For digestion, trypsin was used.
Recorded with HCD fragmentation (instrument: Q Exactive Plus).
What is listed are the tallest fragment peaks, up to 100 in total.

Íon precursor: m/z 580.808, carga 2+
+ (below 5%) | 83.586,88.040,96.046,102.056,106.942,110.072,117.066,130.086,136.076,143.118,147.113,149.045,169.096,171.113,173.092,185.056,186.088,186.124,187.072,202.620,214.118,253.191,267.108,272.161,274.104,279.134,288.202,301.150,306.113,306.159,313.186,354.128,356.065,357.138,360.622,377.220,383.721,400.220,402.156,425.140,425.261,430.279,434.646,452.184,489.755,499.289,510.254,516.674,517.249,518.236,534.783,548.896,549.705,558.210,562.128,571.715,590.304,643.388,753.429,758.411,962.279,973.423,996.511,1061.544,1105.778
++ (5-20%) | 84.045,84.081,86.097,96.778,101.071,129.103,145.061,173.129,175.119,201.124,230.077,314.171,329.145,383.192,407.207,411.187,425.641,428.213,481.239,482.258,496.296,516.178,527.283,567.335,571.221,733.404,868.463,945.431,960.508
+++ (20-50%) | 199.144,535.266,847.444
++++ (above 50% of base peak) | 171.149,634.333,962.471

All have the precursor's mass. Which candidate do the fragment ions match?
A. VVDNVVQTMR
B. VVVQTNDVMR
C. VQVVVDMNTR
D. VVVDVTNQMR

Option A. b and y ions matched in the spectrum: 13 for A, 5 for B, 2 for C and 5 for D.

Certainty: near certain, 99%
Peaks accounted for: 175.119 y1, 306.159 y2, 407.207 y3, 535.266 y4, 634.333 y5, 733.404 y6, 847.444 y7, 962.471 y8, 1061.544 y9, 199.144 b2, 314.171 b3, 428.213 b4, 527.283 b5, 518.236 y4-NH3, 411.187 b4-NH3, 510.254 b5-NH3, 171.149 a2, 400.220 a4, 499.289 a5, 186.124 int. NV-CO, 214.118 int. NV, 230.077 int. DN, 313.186 int. NVV, 329.145 int. VDN, 84.045 Imm-Q-NH3, 88.040 Imm-D, 101.071 Imm-Q